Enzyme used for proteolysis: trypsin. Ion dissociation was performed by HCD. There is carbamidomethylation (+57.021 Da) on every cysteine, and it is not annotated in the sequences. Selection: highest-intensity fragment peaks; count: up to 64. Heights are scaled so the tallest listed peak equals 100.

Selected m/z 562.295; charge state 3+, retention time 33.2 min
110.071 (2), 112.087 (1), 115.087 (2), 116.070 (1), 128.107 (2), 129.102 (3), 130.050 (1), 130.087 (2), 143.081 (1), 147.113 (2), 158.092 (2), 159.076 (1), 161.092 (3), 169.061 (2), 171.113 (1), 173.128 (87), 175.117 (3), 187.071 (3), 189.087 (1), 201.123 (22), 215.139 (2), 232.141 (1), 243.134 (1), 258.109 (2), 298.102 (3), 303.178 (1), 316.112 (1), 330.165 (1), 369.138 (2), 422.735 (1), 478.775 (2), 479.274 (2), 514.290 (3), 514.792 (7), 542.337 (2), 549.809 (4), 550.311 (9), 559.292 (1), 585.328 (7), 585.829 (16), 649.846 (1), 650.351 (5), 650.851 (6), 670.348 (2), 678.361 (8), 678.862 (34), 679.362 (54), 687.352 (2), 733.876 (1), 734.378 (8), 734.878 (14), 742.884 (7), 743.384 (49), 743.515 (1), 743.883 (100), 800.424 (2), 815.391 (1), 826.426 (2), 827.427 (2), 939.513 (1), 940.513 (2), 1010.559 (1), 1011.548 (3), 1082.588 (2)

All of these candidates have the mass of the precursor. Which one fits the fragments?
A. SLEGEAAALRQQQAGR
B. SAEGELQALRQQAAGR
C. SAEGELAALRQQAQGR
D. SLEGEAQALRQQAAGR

A (SLEGEAAALRQQQAGR).

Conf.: confident, 99%
Explained peaks:
112.087  imm R-NH3
158.092  y1-NH3
173.128  a2
175.117  y1
201.123  b2
232.141  y2
258.109  internal-GEA
298.102  internal-EGE-H2O
303.178  y3
316.112  internal-EGE
330.165  b3
478.775  y8(2+)
514.290  y9(2+)
549.809  y10(2+)
559.292  y5
585.328  y11(2+)
649.846  y12(2+)
678.361  y13(2+)
687.352  y6
733.876  y14-H2O(2+)
734.378  y14-NH3(2+)
734.878  y14-NH3(2+)+i
742.884  y14(2+)
826.426  y7-NH3
939.513  y8-NH3
1010.559  y9-NH3